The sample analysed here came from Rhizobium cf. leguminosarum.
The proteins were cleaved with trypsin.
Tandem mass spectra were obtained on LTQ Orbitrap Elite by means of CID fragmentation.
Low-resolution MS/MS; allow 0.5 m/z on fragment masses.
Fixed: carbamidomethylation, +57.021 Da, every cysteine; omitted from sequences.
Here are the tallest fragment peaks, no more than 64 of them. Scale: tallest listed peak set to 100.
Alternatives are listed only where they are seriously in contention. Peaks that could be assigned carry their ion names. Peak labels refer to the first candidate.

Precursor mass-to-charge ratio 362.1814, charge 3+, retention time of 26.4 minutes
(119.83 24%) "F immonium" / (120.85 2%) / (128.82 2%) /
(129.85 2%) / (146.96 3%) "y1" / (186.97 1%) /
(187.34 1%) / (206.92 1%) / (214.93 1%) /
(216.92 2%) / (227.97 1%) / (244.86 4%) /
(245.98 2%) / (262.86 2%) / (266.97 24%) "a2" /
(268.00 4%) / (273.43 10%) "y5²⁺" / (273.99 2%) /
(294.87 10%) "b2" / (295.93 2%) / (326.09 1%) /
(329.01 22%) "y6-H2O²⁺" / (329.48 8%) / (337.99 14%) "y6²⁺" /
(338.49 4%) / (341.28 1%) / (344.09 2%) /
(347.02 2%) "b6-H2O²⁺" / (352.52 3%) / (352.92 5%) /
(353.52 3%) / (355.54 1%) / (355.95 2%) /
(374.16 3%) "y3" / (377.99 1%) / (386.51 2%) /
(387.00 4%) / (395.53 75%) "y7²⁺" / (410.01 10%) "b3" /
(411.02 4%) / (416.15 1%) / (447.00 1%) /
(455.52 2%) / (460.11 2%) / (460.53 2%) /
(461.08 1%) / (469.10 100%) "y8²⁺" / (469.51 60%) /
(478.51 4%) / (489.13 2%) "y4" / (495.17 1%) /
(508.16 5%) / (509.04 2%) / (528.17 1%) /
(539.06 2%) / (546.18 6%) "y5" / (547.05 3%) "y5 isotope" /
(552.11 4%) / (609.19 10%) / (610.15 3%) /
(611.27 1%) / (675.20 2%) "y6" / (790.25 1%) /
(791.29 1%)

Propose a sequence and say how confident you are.
* FFDEGDKVK (99%)

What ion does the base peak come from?
Peak m/z 469.10 -> y8²⁺: the last 8 residues (FDEGDKVK), charge 2+.

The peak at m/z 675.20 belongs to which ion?
That's y6 at m/z 675.20, in other words the last 6 residues (EGDKVK), charge 1+.

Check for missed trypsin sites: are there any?
Uncut after K7; total 1.

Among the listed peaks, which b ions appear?
b2 and b3.